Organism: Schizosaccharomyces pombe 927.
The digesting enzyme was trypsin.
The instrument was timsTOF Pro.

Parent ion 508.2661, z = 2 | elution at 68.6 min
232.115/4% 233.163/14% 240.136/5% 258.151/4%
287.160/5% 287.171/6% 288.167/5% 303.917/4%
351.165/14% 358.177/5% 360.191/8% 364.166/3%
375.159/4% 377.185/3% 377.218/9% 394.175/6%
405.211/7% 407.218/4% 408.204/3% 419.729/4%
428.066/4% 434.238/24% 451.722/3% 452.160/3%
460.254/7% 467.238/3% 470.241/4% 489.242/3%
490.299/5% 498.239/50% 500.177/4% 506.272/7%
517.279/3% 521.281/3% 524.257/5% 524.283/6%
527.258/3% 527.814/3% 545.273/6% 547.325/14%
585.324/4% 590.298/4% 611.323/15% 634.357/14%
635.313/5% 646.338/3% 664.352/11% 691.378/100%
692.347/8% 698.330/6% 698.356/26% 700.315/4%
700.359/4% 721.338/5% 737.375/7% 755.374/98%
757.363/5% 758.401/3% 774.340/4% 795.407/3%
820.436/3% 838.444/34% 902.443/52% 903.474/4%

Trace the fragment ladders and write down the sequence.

The precursor at m/z 508.2661 with charge 2+ has a neutral mass of 1014.518 Da.

The y series goes from the C-terminus, and its starting value is water plus a proton (19.018):
y(n) 351.165: +332.147 = an unresolved gap
y(n) 498.239: +147.074 = F
y(n) 611.323: +113.084 = L/I
y(n) 698.356: +87.033 = S
y(n) 755.374: +57.018 = G
y(n) 902.443: +147.069 = F
Beyond the last y ion, up to the whole peptide (MH+): 113.08 = L/I

These steps get as far as LFGSLF(332.147 Da), leaving the gaps open. Each L may be isoleucine.

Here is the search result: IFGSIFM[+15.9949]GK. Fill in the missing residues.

332.147 Da is M[+15.9949]GK, whose residues add up to 332.152.
Total: 1014.521 Da calculated, 1014.518 Da from the precursor.

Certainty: 99%
Peak annotations:
- 351.165: y3
- 498.239: y4
- 611.323: y5
- 698.356: y6
- 755.374: y7
- 902.443: y8
- 451.722: y8 2+
- 405.211: b4
- 287.171: y3-CH4SO
- 434.238: y4-CH4SO
- 547.325: y5-CH4SO
- 634.357: y6-CH4SO
- 691.378: y7-CH4SO
- 737.375: y7-H2O
- 838.444: y8-CH4SO
- 419.729: y8-CH4SO 2+
- 233.163: a2
- 377.218: a4